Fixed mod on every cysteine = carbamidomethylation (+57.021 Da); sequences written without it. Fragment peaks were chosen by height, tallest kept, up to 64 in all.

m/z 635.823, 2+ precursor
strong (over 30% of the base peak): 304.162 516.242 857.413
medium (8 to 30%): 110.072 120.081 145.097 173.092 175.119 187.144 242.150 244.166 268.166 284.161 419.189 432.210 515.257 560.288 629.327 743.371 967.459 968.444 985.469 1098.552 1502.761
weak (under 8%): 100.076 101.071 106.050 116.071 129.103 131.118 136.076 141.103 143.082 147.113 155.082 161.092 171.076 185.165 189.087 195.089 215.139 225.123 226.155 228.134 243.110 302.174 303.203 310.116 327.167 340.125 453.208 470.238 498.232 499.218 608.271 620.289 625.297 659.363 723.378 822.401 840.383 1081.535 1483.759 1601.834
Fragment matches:
175.119: y1
304.162: y2
419.189: y3
516.242: y4
629.327: y5
743.371: y6
857.413: y7
985.469: y8
1098.552: y9
173.092: b2
498.232: y4-H2O
499.218: y4-NH3
840.383: y7-NH3
967.459: y8-H2O
968.444: y8-NH3
1081.535: y9-NH3
155.082: b2-H2O
268.166: b3-H2O
625.297: b6-NH3
145.097: a2
187.144: int TL-CO
215.139: int TL
228.134: int NL
242.150: int LQ
243.110: int QN
470.238: int LQNN
101.071: immonium Q
Best candidate: ATLQNNLPN(+0.98)ER 99%
Formula: C52H87N17O20 | Theoretical neutral mass: 1269.6313 Da | Bond coverage: 9 of 10 | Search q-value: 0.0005 | Source protein: Glyceraldehyde-3-phosphate dehydrogenase, glycosomal (P22512) | Location: 314-324 | Species: Trypanosoma brucei | Neutral mass: 1269.631 Da

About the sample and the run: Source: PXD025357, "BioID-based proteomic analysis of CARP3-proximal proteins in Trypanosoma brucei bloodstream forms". Organism(s): Trypanosoma brucei. Sample details: material: cells; time: bloodstream form. Digest: trypsin. Instrument used: Q Exactive. Note that fragments of known charge are reported as if singly charged.